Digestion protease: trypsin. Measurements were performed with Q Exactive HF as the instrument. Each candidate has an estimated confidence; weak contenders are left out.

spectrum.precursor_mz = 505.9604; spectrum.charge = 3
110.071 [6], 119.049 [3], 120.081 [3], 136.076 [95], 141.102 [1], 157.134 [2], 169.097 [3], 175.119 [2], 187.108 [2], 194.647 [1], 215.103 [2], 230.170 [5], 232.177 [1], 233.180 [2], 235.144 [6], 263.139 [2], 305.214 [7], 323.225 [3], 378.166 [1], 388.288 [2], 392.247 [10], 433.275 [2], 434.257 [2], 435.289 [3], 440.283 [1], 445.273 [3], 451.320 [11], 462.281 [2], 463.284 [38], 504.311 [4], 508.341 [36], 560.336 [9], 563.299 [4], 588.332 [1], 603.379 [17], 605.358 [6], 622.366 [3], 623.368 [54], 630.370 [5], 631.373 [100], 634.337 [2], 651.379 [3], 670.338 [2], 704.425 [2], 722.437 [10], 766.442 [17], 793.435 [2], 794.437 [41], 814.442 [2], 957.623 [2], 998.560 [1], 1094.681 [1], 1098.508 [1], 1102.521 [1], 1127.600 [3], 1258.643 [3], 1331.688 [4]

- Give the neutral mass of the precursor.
  Subtract 1.00728 from the m/z and multiply the result by 3: 1514.859 Da.

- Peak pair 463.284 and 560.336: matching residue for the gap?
  Delta = 97.052; match: proline (P) (residue mass 97.053).

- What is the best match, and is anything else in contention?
  - [TMTpro]-SAPAYVDGK[TMTpro] - secure, 99%

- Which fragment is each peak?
  imm Y (136.08) | internal AP-CO (141.10) | internal AP (169.10) | internal VD-CO (187.11) | internal VD (215.10) | internal YV-CO (235.14) | internal YV (263.14) | intact tag (305.21) | internal YVD (378.17) | b1 (392.25) | a2 (435.29) | b2-H2O (445.27) | y1 (451.32) | b2 (463.28) | y2 (508.34) | b3 (560.34) | a4 (603.38) | y3-H2O (605.36) | y3 (623.37) | b4 (631.37) | y4-H2O (704.43) | y4 (722.44) | a5 (766.44) | b5 (794.44)

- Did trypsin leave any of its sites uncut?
  Count: 0.